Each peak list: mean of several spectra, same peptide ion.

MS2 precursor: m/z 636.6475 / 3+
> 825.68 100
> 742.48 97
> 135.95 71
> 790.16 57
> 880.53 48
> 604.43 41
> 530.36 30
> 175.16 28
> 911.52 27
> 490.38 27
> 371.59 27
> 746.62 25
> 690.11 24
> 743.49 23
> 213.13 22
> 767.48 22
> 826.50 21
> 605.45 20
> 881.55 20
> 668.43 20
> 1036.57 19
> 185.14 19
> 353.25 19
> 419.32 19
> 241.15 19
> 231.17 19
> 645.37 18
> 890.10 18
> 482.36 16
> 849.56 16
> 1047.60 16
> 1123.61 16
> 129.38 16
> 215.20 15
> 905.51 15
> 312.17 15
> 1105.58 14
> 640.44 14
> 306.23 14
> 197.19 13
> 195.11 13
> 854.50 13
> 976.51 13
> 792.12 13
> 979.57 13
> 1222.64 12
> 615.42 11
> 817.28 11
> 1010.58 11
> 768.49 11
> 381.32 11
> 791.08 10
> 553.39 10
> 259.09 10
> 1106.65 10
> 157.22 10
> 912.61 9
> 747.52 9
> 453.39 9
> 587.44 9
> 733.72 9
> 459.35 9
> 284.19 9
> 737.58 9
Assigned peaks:
- 825.68: y15^2
- 790.16: y14^2
- 880.53: b8-H2O
- 604.43: y5
- 530.36: b5
- 175.16: y1
- 911.52: y8
- 490.38: y4
- 746.62: y13^2
- 690.11: y12^2
- 767.48: y6
- 605.45: y5 isotope
- 881.55: b8-H2O isotope
- 668.43: b6-H2O
- 1036.57: b10-H2O
- 419.32: y3
- 241.15: b2-H2O
- 231.17: a2
- 890.10: y16^2
- 1123.61: b11-H2O
- 312.17: b3-H2O
- 306.23: y2
- 854.50: y7
- 979.57: b9-H2O
- 1222.64: y11
- 1010.58: y9
- 768.49: y6 isotope
- 259.09: b2
- 157.22: y1-H2O
- 912.61: y8 isotope
What it could be:
1) EEASLRPDVGSYNALMR (firm, 99%)
Bonds covered: 15 of 16
Order taken from the database: P7-D8

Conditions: Organism: Zea mays. Fragmented by HCD. Fragments were measured at unit resolution, so match them within 0.5 m/z.